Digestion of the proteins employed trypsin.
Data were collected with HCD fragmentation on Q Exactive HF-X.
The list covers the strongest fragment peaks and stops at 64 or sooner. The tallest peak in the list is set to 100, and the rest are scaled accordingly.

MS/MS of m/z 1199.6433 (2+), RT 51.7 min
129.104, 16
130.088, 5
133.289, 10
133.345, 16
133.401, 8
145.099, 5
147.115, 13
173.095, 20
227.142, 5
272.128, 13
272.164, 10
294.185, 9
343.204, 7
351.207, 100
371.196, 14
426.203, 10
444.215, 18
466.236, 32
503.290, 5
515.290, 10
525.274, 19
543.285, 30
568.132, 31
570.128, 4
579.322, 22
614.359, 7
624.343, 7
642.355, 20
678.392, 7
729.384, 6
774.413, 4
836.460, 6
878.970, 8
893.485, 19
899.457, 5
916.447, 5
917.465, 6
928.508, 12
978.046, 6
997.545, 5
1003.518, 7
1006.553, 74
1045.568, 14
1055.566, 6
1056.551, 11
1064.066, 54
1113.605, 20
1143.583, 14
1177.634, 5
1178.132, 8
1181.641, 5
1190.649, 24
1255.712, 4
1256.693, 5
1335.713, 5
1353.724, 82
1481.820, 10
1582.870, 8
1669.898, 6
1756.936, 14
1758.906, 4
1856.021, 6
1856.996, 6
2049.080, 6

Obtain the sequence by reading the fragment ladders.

Given a precursor m/z of 1199.6433 and a charge of 2+, the neutral mass equals 2397.272 Da.

Reading from the C-terminal end, the y series starts at water plus a proton (19.018):
y1 147.115: +128.097 = K
y2 294.185: +147.070 = F
y3 351.207: +57.022 = G
y4 466.236: +115.029 = D
y5 579.322: +113.086 = L/I
y6 678.392: +99.070 = V
y8 836.460: +158.068 = a gap (could be A + S, or G + T, in either order)
y9 893.485: +57.025 = G
y10 1056.551: +163.066 = Y
y11 1143.583: +87.032 = S
y13 1353.724: +210.141 = a gap (could be L/I + P, in either order)
y14 1481.820: +128.096 = K
y15 1582.870: +101.050 = T
y16 1669.898: +87.028 = S
y17 1756.936: +87.038 = S
y18 1856.021: +99.085 = V
Remaining mass between the last y ion and MH+: 542.26 = a gap, not read here

b series, N-terminal end first, starting from the mass of a proton (1.007):
b2 173.095: +172.088 = a gap (could be A + T, in either order)
b3 272.164: +99.069 = V
b5 444.215: +172.051 = a gap (could be D + G, in either order)
b6 543.285: +99.070 = V
b7 642.355: +99.070 = V
b8 729.384: +87.029 = S
b10 917.465: +188.081 = a gap (could be G + M, or S + T, in either order)
b11 1045.568: +128.103 = K
b13 1255.712: +210.144 = a gap (could be L/I + P, in either order)

Combined: (172.088 Da)V(172.051 Da)VVSSTK(210.144 Da)SYG(158.068 Da)VLDGFK. These steps give only the mass of each gap. Read L as L or I.

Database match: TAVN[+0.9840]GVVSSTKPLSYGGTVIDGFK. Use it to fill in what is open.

Gap 172.088 -> TA (172.085)
Gap 172.051 -> N[+0.9840]G (172.048)
Gap 210.144 -> PL (210.137)
Gap 158.068 -> GT (158.069)
Peptide mass: 2397.243 Da (calculated).

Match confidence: 99%
Identified fragments:
147.115,y1
294.185,y2
351.207,y3
466.236,y4
579.322,y5
678.392,y6
836.460,y8
893.485,y9
1056.551,y10
1143.583,y11
1353.724,y13
1481.820,y14
1582.870,y15
1669.898,y16
1756.936,y17
878.970,y17^2
1856.021,y18
928.508,y18^2
978.046,y19^2
1006.553,y20^2
1064.066,y21^2
1113.605,y22^2
173.095,b2
272.164,b3
444.215,b5
543.285,b6
642.355,b7
729.384,b8
917.465,b10
1045.568,b11
1255.712,b13
129.104,y1-H2O
130.088,y1-NH3
1335.713,y13-H2O
997.545,y20-H2O^2
426.203,b5-H2O
525.274,b6-H2O
624.343,b7-H2O
899.457,b10-H2O
145.099,a2
515.290,a6
614.359,a7
1190.649,precursor-H2O^2
272.128,VN[+0.9840]G internal
343.204,GVVS internal
371.196,VN[+0.9840]GV internal